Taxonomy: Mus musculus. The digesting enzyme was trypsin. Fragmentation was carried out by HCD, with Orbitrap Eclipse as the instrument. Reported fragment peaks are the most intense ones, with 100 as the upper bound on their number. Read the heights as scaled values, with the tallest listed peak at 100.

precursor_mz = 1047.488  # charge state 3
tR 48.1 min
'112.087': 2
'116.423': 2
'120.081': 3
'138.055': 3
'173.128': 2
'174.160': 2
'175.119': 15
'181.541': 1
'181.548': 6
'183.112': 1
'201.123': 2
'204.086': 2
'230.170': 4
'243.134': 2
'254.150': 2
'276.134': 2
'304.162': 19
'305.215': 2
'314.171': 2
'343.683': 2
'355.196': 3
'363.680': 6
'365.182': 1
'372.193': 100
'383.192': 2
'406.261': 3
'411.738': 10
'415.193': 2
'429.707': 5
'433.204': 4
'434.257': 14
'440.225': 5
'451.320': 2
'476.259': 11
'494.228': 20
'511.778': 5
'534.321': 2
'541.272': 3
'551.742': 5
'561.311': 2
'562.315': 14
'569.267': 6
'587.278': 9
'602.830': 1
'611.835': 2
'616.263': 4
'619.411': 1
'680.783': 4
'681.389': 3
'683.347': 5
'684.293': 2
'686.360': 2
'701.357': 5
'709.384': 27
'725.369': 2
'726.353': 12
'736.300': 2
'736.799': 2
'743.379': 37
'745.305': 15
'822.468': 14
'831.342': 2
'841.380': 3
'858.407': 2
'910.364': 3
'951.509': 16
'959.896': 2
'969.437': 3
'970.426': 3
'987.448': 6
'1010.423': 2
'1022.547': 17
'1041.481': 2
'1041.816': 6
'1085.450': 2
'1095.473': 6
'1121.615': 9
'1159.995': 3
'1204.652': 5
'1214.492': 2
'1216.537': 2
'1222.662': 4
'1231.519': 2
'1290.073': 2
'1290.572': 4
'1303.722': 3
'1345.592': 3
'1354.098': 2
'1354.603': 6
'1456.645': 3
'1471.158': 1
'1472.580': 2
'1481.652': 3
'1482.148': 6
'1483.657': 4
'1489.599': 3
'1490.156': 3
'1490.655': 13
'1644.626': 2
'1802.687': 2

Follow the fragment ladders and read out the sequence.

At charge 3+, a precursor m/z of 1047.488 gives a neutral mass of 3139.442 Da.

y ions: C-terminus first, starting mass water plus a proton (19.018):
y1 175.119: +156.101 = R
y2 304.162: +129.043 = E
y3 433.204: +129.042 = E
y5 686.360: +253.156 = a gap that could be P + R
y6 743.379: +57.019 = G
y7 858.407: +115.028 = D
y8 987.448: +129.041 = E
y10 1231.519: +244.071 = a gap that could be D + E, or M(+15.99) + P
y12 1489.599: +258.080 = possibly E + E
Remaining mass between the last y ion and MH+: 1650.85 = an unassigned stretch

b series, read from the N-terminus, beginning at a proton (1.007):
b1 434.257: +433.250 = E with the terminal +304.21
b2 562.315: +128.058 = Q
b3 709.384: +147.069 = F
b4 822.468: +113.084 = L/I
b5 951.509: +129.041 = E
b6 1022.547: +71.038 = A
b7 1121.615: +99.068 = V
b8 1222.662: +101.047 = T

Given the precursor mass, the b ion at 1222.662 and the y ion at 1489.599 break bonds that are 429.20 apart: an unassigned stretch

Combined: [TMTpro]-EQFLEAVT{429.20}{258.080}{244.071}EDG{253.156}EER. These steps give only the mass of each gap. I and L are not distinguished.

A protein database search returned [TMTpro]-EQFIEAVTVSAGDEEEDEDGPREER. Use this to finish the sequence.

The gap of 429.20 is VSAGD, calculated 429.186.
The gap of 258.080 is EE, calculated 258.085.
The gap of 244.071 is ED, calculated 244.070.
The gap of 253.156 is PR, calculated 253.154.
Peptide mass: 3139.439 Da (calculated).

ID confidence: 99%
Matched peaks:
imm(R-NH3): 112.087
imm(F): 120.081
internal-VT-CO: 173.128
y1: 175.119
internal-VT-H2O: 183.112
internal-VT: 201.123
internal-IE: 243.134
internal-QF: 276.134
y2: 304.162
whole tag: 305.215
internal-IEA: 314.171
y5++: 343.683
y6-NH3++: 363.680
y6++: 372.193
a1: 406.261
y3-H2O: 415.193
y7++: 429.707
y3: 433.204
b1: 434.257
internal-GPRE: 440.225
y8++: 494.228
a2: 534.321
y9++: 551.742
b2: 562.315
y10++: 616.263
y11++: 680.783
a3: 681.389
y5: 686.360
b3: 709.384
y6-H2O: 725.369
y6-NH3: 726.353
y12-H2O++: 736.300
y12-H2O++ isotope: 736.799
y6: 743.379
y12++: 745.305
b4: 822.468
y7-NH3: 841.380
y7: 858.407
y16++: 910.364
b5: 951.509
y17++: 959.896
y8-H2O: 969.437
y8-NH3: 970.426
y8: 987.448
y18++: 1010.423
b6: 1022.547
precursor-H2O+++: 1041.481
precursor-NH3+++: 1041.816
y9-NH3: 1085.450
y20++: 1095.473
b7: 1121.615
y21++: 1159.995
b8-H2O: 1204.652
y10-NH3: 1214.492
y22++: 1216.537
b8: 1222.662
y10: 1231.519
y23++: 1290.073
y23++ isotope: 1290.572
b9-H2O: 1303.722
y24-NH3++: 1345.592
y24++: 1354.098
y12-NH3: 1472.580
b24++: 1483.657
y12: 1489.599
y14-NH3: 1644.626
y16-NH3: 1802.687